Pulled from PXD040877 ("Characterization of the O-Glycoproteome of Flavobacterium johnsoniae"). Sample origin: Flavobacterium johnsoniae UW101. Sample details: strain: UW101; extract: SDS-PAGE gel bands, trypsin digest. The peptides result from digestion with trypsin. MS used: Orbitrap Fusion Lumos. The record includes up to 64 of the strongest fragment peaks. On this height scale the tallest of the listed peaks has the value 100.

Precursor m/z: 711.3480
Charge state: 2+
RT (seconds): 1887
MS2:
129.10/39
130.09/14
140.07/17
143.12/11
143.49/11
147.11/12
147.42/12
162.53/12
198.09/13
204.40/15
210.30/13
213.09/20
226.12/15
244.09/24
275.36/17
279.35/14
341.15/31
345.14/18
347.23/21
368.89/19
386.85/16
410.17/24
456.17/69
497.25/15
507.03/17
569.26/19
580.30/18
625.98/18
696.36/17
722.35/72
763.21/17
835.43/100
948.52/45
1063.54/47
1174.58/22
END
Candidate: ETQDLLNSC[Propionamide]TVK - medium, 70%
Fragment assignments: 835.43 is y7 | 722.35 is y6 | 456.17 is b4-H2O | 1063.54 is y9 | 948.52 is y8 | 129.10 is y1-H2O | 341.15 is b3-H2O | 244.09 is internal QD | 1174.58 is y10-NH3 | 347.23 is y3 | 213.09 is b2-H2O | 569.26 is b5-H2O | 345.14 is internal TQD | 130.09 is y1-NH3 | 147.11 is y1